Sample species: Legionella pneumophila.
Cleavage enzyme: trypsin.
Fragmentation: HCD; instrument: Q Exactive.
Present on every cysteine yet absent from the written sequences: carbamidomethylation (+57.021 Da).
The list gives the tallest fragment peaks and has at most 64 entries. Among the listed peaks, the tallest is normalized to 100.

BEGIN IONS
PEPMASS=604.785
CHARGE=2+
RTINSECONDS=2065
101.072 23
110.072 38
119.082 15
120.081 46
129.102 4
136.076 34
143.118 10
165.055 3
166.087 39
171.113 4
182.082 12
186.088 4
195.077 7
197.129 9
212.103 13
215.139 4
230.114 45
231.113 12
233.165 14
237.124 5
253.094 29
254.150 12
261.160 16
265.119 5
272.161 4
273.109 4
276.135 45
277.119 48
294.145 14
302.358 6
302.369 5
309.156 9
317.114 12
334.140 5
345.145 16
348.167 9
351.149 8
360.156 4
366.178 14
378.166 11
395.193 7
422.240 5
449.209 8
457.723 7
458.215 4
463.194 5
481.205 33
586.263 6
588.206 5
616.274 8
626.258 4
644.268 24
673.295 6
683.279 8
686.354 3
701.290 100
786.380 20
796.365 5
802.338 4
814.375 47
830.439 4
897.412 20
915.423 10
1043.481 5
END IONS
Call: HDIDYGLTQF
Confidence: 0.99
Modified residues: none | Formula: C55H77N13O18 | Monoisotopic mass: 1207.5510 Da | Matched intensity: 80% | Cleavages seen: 8 of 9 | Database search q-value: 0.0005 | Measured neutral mass: 1207.555 Da | Residues the ladder does not order: H1-D2
Identified fragments: 701.290 (b6); 277.119 (y2-NH3); 814.375 (b7); 120.081 (Imm-F); 230.114 (int TQ); 276.135 (y2-H2O); 166.087 (y1); 110.072 (Imm-H); 136.076 (Imm-Y); 481.205 (b4); 253.094 (b2); 644.268 (b5); 101.072 (Imm-Q); 786.380 (a7); 897.412 (b8-H2O); 294.145 (y2); 366.178 (b3); 212.103 (int TQ-H2O); 254.150 (int GLT-H2O); 378.166 (y3-NH3); 915.423 (b8); 143.118 (int GL-CO); 197.129 (int LT-H2O); 348.167 (b3-H2O); 683.279 (b6-H2O); 616.274 (a5); 351.149 (b6++); 449.209 (b8-H2O++); 395.193 (y3); 673.295 (a6); 796.365 (b7-H2O); 463.194 (b4-H2O); 1043.481 (b9); 458.215 (b8++); 272.161 (int GLT); 171.113 (int GL); 626.258 (b5-H2O); 215.139 (int LT)